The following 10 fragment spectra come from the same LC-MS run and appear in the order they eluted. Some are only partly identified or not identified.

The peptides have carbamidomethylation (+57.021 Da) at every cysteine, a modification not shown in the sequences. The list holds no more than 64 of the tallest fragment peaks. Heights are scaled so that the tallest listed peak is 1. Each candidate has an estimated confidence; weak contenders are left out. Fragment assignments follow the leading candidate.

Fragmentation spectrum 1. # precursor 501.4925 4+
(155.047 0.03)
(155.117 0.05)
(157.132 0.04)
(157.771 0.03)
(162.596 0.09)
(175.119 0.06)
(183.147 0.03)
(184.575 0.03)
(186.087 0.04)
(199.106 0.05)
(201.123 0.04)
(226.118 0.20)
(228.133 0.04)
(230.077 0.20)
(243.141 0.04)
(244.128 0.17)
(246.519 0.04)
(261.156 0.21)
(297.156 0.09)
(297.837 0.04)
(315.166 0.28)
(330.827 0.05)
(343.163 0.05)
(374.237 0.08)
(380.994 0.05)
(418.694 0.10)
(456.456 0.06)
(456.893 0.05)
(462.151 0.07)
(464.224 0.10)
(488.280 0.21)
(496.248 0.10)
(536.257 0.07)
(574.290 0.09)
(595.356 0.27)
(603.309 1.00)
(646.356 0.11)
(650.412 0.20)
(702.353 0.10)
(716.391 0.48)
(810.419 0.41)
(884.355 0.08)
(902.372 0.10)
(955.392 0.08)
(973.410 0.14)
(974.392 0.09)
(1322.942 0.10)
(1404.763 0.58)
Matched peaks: 186.09 -> int(GQ); 226.12 -> b2-H2O; 228.13 -> int(NI); 230.08 -> int(DN); 244.13 -> b2; 261.16 -> y2; 297.16 -> b3-H2O; 315.17 -> b3; 343.16 -> int(IDN); 374.24 -> y3; 488.28 -> y4; 603.31 -> y5; 716.39 -> y6
Best hit: DKAPGQKECDSAIDNINK (very likely, 90%)
Precursor error: -0.8 ppm
Backbone bonds with an ion: 7 of 17
Protein match: Talin-2-like isoform X1 (LOC113049515, A0A6P6K6Z8)

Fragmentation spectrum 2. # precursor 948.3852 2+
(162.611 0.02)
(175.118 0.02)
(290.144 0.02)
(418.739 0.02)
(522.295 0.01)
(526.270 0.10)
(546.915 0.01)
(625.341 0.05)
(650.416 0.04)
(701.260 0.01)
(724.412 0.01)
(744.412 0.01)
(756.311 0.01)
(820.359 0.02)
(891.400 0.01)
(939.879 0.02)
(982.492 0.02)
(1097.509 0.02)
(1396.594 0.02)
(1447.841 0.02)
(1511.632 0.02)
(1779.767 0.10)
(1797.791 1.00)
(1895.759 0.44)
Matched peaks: 175.12 -> y1; 290.14 -> y2; 526.27 -> y4; 625.34 -> y5; 701.26 -> b7-H3PO4; 724.41 -> y6; 756.31 -> y13-H3PO4++; 820.36 -> y14-H3PO4++; 939.88 -> precursor-NH3++; 982.49 -> y8; 1097.51 -> y9; 1396.59 -> y12-H3PO4; 1511.63 -> y13-H3PO4; 1895.76 -> precursor
Best hit: SAKDS(ph)DDDEEVVHVDR (near certain, 99%)
Precursor error: -1.2 ppm
Backbone bonds with an ion: 7 of 15
Protein match: Syntaxin-1B (LOC113119657, A0A6P6RH79)

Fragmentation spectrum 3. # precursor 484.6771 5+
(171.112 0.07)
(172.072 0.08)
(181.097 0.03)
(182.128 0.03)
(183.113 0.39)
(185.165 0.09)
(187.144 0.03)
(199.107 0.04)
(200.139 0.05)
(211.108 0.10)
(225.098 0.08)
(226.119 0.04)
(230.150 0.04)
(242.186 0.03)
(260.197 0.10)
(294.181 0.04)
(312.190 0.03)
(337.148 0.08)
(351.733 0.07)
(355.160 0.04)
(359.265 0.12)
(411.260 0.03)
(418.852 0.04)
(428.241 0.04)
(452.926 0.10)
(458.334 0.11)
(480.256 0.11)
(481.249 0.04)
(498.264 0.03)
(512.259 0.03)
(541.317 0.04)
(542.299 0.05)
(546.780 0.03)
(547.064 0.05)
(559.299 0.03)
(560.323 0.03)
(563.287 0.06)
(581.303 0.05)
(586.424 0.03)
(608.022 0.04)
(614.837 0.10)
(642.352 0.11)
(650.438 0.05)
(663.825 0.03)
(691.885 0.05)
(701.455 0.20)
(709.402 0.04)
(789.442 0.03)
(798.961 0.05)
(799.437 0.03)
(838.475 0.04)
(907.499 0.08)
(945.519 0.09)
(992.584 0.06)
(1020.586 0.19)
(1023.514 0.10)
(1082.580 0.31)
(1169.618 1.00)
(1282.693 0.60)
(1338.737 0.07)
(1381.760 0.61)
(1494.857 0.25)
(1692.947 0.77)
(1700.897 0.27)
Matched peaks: 171.11 -> int(PT-CO); 172.07 -> int(GN); 181.10 -> int(PT-H2O); 199.11 -> int(PT); 200.14 -> a2; 211.11 -> b2-NH3; 225.10 -> int(SH); 230.15 -> int(TK); 242.19 -> y2-H2O; 260.20 -> y2; 294.18 -> int(PTI-H2O); 312.19 -> int(PTI); 359.27 -> y3; 411.26 -> int(PTIV); 428.24 -> y11+++; 458.33 -> y4; 480.26 -> b5-H2O; 481.25 -> b5-NH3; 498.26 -> b5; 560.32 -> b11-H2O++; 581.30 -> b6-H2O; 586.42 -> y5; 701.46 -> y6; 709.40 -> b7-H2O; 789.44 -> y14-H2O++; 838.48 -> y15-NH3++; 907.50 -> b9-H2O; 945.52 -> y8; 1020.59 -> b10-H2O; 1082.58 -> y9; 1169.62 -> y10; 1282.69 -> y11; 1381.76 -> y12; 1494.86 -> y13; 1692.95 -> y15; 1700.90 -> b16-H2O
Best hit: QVGNVTKPTIVISHEDDKVVIK (near certain, 99%)
Precursor error: +0.4 ppm
Backbone bonds with an ion: 13 of 21

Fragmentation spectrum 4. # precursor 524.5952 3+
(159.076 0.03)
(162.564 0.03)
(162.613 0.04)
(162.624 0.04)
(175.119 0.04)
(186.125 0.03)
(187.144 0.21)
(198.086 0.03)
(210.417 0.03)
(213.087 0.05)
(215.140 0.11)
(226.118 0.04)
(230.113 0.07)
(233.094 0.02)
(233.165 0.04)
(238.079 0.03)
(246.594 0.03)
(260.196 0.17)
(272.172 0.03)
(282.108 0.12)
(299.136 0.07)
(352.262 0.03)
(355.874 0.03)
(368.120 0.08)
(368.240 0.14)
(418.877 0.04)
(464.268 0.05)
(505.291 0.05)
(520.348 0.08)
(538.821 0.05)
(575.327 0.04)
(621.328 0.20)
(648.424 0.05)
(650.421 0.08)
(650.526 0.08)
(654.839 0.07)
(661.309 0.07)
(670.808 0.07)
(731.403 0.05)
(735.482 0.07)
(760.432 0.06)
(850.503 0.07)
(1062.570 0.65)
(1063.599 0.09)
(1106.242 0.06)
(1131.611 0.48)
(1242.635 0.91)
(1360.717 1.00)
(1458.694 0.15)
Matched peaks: 187.14 -> y3++; 213.09 -> int(PD); 215.14 -> b2; 230.11 -> int(TQ); 260.20 -> y2; 368.24 -> y6++; 520.35 -> y4; 670.81 -> y11-NH3++; 735.48 -> y6; 850.50 -> y7; 1062.57 -> y9; 1131.61 -> y10-H3PO4; 1360.72 -> y12-H3PO4; 1458.69 -> y12
Best hit: ITQS(ph)PDDSKFLLK (very likely, 95%)
Precursor error: -0.4 ppm
Backbone bonds with an ion: 8 of 12
Protein match: LOW QUALITY PROTEIN: phosphatidylinositide phosphatase SAC2-like (LOC113112693, A0A6P6QM93)

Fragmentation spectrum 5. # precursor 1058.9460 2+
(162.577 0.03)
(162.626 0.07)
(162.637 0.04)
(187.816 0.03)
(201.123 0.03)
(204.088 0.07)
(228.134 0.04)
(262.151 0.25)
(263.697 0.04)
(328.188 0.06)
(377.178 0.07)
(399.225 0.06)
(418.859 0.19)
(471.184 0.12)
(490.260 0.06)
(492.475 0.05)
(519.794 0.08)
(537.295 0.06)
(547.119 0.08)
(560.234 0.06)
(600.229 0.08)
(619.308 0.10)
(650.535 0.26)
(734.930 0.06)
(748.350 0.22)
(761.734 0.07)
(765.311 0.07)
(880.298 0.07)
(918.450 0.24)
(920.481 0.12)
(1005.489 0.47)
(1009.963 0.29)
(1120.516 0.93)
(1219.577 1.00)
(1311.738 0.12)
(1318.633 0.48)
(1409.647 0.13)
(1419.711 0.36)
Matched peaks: 201.12 -> int(TV); 262.15 -> y2; 377.18 -> y3; 471.18 -> b5-H3PO4; 490.26 -> y4; 600.23 -> b6-H3PO4; 619.31 -> y5; 748.35 -> y6; 880.30 -> b8-H2O; 918.45 -> y8; 1005.49 -> y9; 1009.96 -> precursor-H3PO4++; 1120.52 -> y10; 1219.58 -> y11; 1318.63 -> y12; 1419.71 -> y13
Best hit: SGES(ph)QETVVDSGIEELDSR (toss-up, 60%); or S(ph)GESQETVVDSGIEELDSR (long shot, 35%)
Same sequence; the site is what is uncertain.

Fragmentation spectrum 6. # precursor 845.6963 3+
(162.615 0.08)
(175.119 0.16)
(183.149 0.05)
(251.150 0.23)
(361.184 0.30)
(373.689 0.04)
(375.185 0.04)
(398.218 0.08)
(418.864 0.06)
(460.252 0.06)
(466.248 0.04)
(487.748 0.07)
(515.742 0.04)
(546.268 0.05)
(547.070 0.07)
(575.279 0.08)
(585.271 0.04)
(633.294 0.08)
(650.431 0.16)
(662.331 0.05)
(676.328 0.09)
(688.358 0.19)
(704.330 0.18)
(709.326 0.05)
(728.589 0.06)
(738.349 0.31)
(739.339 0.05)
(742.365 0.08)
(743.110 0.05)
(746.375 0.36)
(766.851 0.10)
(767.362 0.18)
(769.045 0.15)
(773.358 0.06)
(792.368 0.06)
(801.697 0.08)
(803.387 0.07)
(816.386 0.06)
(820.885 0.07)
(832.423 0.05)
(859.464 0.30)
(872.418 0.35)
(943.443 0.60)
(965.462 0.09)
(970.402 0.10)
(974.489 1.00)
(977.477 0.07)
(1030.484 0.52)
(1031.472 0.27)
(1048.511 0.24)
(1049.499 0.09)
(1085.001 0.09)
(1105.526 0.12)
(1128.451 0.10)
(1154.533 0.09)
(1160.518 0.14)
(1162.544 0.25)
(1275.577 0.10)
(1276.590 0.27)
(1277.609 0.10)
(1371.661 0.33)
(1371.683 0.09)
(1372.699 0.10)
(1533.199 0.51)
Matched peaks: 175.12 -> y1; 361.18 -> y3; 373.69 -> b7++; 375.19 -> int(SSSL); 460.25 -> y4; 487.75 -> b9++; 515.74 -> y10-H3PO4++; 546.27 -> b5; 575.28 -> y5; 633.29 -> b6; 688.36 -> y6; 704.33 -> b13++; 746.38 -> b7; 803.39 -> y7; 859.46 -> b8; 872.42 -> y8-H3PO4; 943.44 -> y9-H3PO4; 970.40 -> y8; 974.49 -> b9; 1030.48 -> y10-H3PO4; 1105.53 -> b10; 1128.45 -> y10; 1162.54 -> b11; 1275.58 -> y12-H3PO4; 1276.59 -> b12
Best hit: RSQSSSLLDMGNMSAS(ph)DLDVADR (near certain, 99%)
Precursor error: -4.2 ppm
Backbone bonds with an ion: 16 of 22

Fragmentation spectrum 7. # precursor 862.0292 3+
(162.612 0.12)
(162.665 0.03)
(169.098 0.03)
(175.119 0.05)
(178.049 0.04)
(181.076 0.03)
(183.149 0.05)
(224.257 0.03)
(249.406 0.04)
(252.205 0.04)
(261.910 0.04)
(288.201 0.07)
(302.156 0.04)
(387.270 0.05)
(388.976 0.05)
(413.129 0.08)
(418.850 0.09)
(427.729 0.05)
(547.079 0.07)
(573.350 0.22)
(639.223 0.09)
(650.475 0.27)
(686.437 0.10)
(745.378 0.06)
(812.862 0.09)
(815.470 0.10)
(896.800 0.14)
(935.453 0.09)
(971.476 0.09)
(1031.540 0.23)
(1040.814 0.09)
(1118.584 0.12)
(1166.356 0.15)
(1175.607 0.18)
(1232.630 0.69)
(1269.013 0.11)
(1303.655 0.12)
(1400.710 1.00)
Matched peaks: 169.10 -> int(PA); 175.12 -> y1; 288.20 -> y2; 387.27 -> y3; 573.35 -> y4; 686.44 -> y5; 815.47 -> y6; 1031.54 -> y8; 1118.58 -> y9; 1166.36 -> b11-H2O; 1175.61 -> y10; 1232.63 -> y11; 1303.66 -> y12; 1400.71 -> y13
Best hit: GSESS(ph)PHGS(ph)PTPAGGSSEEIWVLR (toss-up, 50%); or GSES(ph)SPHGS(ph)PTPAGGSSEEIWVLR (long shot, 15%); or GS(ph)ESSPHGS(ph)PTPAGGSSEEIWVLR (long shot, 10%); or GSES(ph)S(ph)PHGSPTPAGGSSEEIWVLR (long shot, 10%); or something else (long shot, 15%)
Same sequence; the site is what is uncertain.
Protein match: Caskin-2 (LOC113047338, A0A6P6JXC1)

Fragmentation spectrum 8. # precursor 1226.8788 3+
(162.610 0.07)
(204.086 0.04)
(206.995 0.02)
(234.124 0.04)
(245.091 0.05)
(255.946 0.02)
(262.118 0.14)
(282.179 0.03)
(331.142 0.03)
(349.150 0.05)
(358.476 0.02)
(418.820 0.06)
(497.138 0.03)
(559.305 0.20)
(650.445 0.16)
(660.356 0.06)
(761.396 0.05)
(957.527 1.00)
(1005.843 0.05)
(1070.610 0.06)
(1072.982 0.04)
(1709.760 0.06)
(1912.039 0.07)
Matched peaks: 234.12 -> a2; 245.09 -> b2-NH3; 262.12 -> b2; 282.18 -> int(PLA); 331.14 -> b3-H2O; 349.15 -> b3; 559.31 -> y5; 660.36 -> y6; 761.40 -> y7; 957.53 -> y9; 1070.61 -> y10
Best hit: NFSPLATDIM(ox)SHTCGSLDES(ph)ADYLPVTTPSVEK (long shot, 15%); or NFSPLATDIM(ox)SHTCGS(ph)LDESADYLPVTTPSVEK (long shot, 10%); or NFSPLATDIM(ox)S(ph)HTCGSLDESADYLPVTTPSVEK (long shot, 10%); or NFSPLAT(ph)DIM(ox)SHTCGSLDESADYLPVTTPSVEK (long shot, 5%); or something else (toss-up, 60%)
Same sequence; the site is what is uncertain.

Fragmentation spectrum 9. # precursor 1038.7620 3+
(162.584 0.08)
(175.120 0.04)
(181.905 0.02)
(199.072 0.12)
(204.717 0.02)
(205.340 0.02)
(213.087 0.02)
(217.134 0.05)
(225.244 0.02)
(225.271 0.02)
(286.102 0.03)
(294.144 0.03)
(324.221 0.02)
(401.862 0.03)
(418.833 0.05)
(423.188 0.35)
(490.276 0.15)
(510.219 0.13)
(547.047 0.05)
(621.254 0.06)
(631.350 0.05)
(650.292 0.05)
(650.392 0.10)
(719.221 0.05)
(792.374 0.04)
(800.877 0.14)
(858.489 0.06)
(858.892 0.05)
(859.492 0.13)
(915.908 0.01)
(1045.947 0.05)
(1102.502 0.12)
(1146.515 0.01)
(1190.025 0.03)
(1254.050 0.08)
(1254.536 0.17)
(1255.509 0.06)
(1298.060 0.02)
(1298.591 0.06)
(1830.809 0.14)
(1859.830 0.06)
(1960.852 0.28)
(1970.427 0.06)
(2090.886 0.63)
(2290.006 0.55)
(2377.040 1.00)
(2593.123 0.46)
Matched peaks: 175.12 -> y1; 294.14 -> b3-H3PO4; 423.19 -> b4-H3PO4; 510.22 -> b5-H3PO4; 631.35 -> y6; 719.22 -> b6-H2O; 792.37 -> y13-NH3++; 800.88 -> y13++; 915.91 -> y15++; 1045.95 -> y17++; 1102.50 -> y18++; 1254.05 -> y21++; 1298.59 -> y11-NH3; 1830.81 -> y15; 2090.89 -> y17
Best hit: (pyro)-QLS(ph)ESESSLEMDDERYFNEMSAQGLR (likely, 70%); or (pyro)-QLSES(ph)ESSLEMDDERYFNEMSAQGLR (long shot, 15%)
Same sequence; the site is what is uncertain.

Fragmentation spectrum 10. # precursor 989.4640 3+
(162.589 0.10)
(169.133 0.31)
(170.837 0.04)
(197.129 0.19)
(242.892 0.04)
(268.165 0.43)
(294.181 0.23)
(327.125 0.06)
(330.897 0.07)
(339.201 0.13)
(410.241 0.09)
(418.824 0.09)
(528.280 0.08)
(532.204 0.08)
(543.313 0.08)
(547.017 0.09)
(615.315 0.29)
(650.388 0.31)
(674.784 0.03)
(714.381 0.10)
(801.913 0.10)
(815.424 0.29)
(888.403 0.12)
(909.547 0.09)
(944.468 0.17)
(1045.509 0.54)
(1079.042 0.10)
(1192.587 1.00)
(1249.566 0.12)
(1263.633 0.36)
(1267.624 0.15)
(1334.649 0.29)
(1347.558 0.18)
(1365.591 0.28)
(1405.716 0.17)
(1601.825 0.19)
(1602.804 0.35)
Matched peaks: 169.13 -> int(PV-CO); 197.13 -> int(PV); 268.17 -> int(PVA); 294.18 -> y2; 339.20 -> int(PVAA); 410.24 -> int(PVAAA); 528.28 -> y4; 615.32 -> y5; 714.38 -> y6; 815.42 -> y7; 944.47 -> y8; 1045.51 -> y9; 1192.59 -> y10; 1263.63 -> y11; 1334.65 -> y12; 1347.56 -> b13-H2O; 1365.59 -> b13; 1405.72 -> y13; 1601.83 -> y15
Best hit: GPS(ph)PLTM(ox)GAQDTLPVAAAFTETVSAYFK (likely, 75%); or GPSPLT(ph)M(ox)GAQDTLPVAAAFTETVSAYFK (long shot, 10%); or something else (long shot, 15%)
Same sequence; the site is what is uncertain.

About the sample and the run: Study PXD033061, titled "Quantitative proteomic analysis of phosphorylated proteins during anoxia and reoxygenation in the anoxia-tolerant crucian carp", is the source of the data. Sample: Carassius carassius. Sample conditions: material: brain; extract: phosphopeptides (TiO2 enrichment). The protein sample was treated with trypsin for digestion. Acquisition instrument: Q Exactive.